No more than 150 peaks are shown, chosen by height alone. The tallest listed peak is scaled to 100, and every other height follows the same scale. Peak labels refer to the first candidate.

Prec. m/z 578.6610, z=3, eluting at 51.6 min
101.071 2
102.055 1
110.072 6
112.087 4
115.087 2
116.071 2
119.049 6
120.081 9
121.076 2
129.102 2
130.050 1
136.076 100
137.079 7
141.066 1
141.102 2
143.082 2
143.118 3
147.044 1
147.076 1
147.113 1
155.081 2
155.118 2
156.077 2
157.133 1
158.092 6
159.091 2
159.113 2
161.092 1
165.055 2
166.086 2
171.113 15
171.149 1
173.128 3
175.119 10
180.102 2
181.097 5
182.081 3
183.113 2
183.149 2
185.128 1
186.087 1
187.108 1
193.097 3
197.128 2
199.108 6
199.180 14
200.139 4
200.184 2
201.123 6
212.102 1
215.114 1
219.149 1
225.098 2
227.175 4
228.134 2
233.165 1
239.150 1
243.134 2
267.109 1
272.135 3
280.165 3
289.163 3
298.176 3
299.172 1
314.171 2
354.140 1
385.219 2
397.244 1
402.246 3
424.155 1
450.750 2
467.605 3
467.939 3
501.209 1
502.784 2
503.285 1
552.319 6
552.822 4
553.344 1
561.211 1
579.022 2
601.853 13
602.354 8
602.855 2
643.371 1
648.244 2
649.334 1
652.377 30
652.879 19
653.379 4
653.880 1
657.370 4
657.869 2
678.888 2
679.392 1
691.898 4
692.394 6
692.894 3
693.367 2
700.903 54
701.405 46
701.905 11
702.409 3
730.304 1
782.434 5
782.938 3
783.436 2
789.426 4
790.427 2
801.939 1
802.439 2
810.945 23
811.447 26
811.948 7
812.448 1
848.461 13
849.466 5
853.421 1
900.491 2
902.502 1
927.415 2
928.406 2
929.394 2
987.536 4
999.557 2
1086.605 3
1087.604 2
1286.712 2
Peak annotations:
  136.076 Y immonium
  700.903 y13 2+
  701.405 y13 2+ 13C
  652.377 y12 2+
  811.447 y15 2+ 13C
  810.945 y15 2+
  652.879 y12 2+ 13C
  171.113 b2
  848.461 y8
  601.853 y11 2+
  701.905 y13 2+ 13C2
  175.119 y1
  602.354 y11 2+ 13C
  811.948 y15 2+ 13C2
  137.079 Y immonium 13C
  201.123 internal-TV
  692.394 y13-NH3 2+
  552.319 y10 2+
  199.108 internal-PT
  158.092 y1-NH3
  181.097 internal-PT-H2O
  782.434 y14 2+
  849.466 y8 13C
  653.379 y12 2+ 13C2
  691.898 y13-H2O 2+
  552.822 y10 2+ 13C
  112.087 R-NH3 immonium
  987.536 y9-NH3
  782.938 y14 2+ 13C
  692.894 y13-NH3 2+ 13C
  402.246 y4
  280.165 internal-PTV-H2O
  298.176 internal-PTV
  467.605 y13 3+
  702.409 y13 2+ 13C3
  272.135 y3-NH3
  467.939 y13 3+ 13C
  173.128 internal-TV-CO
  143.118 a2
  1086.605 y10-NH3
  289.163 y3
  502.784 y9 2+
  183.113 internal-TV-H2O
  802.439 y15-NH3 2+
  1286.712 y12-NH3
  1087.604 y10-NH3 13C
  228.134 internal-LGG
  602.855 y11 2+ 13C2
  385.219 y4-NH3
  783.436 y14 2+ 13C2
  553.344 internal-PTVVR
  215.114 y2-NH3
  801.939 y15-H2O 2+
  812.448 y15 2+ 13C3
  397.244 internal-PTVV
  643.371 y12-H2O 2+
  653.880 y12 2+ 13C3
  503.285 y9 2+ 13C
Proposed sequence: IGYPTVVRPSYVLGGR, 99%
Modified residues: none; Elemental formula: C80H128N22O21; Calculated monoisotopic mass: 1732.9624 Da; Mass error: -0.7 ppm; Intensity explained: 78%; Cleavages seen: 11 of 15; Organism: Synechococcus elongatus; Observed mass: 1732.961 Da

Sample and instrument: The sample was obtained from Synechococcus elongatus PCC 7942 = FACHB-805. The sample: strain: PCC 7942; material: isolated thylakoid membranes; genotype: wild type; medium: BG11; treatment: growth light (40 µmol photons m-2 s-1); time: 14 days. Digestion of the proteins employed trypsin. The instrument in this experiment was Q Exactive.